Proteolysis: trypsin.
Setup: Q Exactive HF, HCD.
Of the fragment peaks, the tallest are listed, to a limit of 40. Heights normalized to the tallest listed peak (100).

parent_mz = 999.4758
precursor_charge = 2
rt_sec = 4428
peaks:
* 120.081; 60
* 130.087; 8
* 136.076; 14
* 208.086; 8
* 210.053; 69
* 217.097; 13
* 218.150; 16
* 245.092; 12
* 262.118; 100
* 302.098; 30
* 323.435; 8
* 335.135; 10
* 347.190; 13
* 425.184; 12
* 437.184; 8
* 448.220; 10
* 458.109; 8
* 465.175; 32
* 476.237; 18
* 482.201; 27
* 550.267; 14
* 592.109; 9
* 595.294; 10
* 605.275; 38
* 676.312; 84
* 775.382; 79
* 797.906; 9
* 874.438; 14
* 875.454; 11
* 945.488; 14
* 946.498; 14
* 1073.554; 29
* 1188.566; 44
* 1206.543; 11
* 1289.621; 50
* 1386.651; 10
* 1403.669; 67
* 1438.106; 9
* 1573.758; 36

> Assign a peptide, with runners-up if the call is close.
FNYGLNTDQAVVAEEEAK, high

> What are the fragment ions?
218.150,y2
347.190,y3
476.237,y4
605.275,y5
676.312,y6
775.382,y7
874.438,y8
945.488,y9
1073.554,y10
1188.566,y11
1289.621,y12
1403.669,y13
1573.758,y15
262.118,b2
425.184,b3
482.201,b4
595.294,b5
130.087,y1-NH3
1386.651,y13-NH3
245.092,b2-NH3
465.175,b4-NH3
1206.543,b11-NH3
335.135,int(NYG)
448.220,int(NYGL)
120.081,immonium F
136.076,immonium Y
946.498,y9 isotope

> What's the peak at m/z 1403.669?
The signal at m/z 1403.669 is annotated y13: the last 13 residues (NTDQAVVAEEEAK), charge 1+.

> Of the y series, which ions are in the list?
y2, y3, y4, y5, y6, y7, y8, y9, y10, y11, y12, y13 and y15.